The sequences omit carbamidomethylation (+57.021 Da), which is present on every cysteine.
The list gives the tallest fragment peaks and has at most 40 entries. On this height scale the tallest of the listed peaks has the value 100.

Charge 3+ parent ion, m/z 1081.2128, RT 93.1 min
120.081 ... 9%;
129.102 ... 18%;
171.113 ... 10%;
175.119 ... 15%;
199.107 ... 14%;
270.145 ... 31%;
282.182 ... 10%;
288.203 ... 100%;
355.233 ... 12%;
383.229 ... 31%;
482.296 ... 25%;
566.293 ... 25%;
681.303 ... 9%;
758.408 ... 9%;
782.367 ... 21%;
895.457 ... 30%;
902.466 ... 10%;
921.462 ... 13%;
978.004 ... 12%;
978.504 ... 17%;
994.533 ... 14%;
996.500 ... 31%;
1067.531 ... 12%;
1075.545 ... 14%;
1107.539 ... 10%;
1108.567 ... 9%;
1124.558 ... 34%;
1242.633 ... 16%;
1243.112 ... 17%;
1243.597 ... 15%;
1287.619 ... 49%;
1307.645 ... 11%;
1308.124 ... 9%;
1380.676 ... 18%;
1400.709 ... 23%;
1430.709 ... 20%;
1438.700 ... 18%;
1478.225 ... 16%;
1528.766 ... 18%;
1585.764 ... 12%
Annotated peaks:
- y1, 175.119
- y2, 288.203
- y4, 566.293
- y6, 782.367
- y8, 996.500
- y9, 1124.558
- y10, 1287.619
- y11, 1400.709
- y12, 1528.766
- y14²⁺, 902.466
- y17²⁺, 1067.531
- y22²⁺, 1380.676
- b2, 199.107
- b3, 270.145
- b4, 383.229
- b5, 482.296
- b7, 758.408
- b9, 994.533
- b10, 1108.567
- b13, 1438.700
- b14, 1585.764
- b16²⁺, 921.462
- b17²⁺, 978.004
- y9-NH3, 1107.539
- y24-NH3²⁺, 1478.225
- a2, 171.113
- a4, 355.233
- internal PAL, 282.182
- imm. F, 120.081
- b17²⁺ M+1, 978.504
Top hit: TPALVFEHVNNTDFKQLYQTLTDYDIR [very high, 99%]
Calculated monoisotopic mass: 3240.6091 Da
Precursor error: +2.3 ppm
Bond coverage: 18 of 26
Measured neutral mass: 3240.617 Da
Stretches of unproven order: T1-P2, F6-E7, H8-V9, N11-D13, T20-L21, T22-D23, Y24-D25

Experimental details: The sample was prepared from Homo sapiens. Experimental condition: extract: whole proteome; method: triplex SILAC (light/medium/heavy), basic reversed-phase fractionation, Q Exactive; silac mix: light lenalidomide 1 uM, medium lenalidomide 10 uM, heavy DMSO; fraction: 04. Protease for the digest: trypsin. Peptides were fragmented with HCD.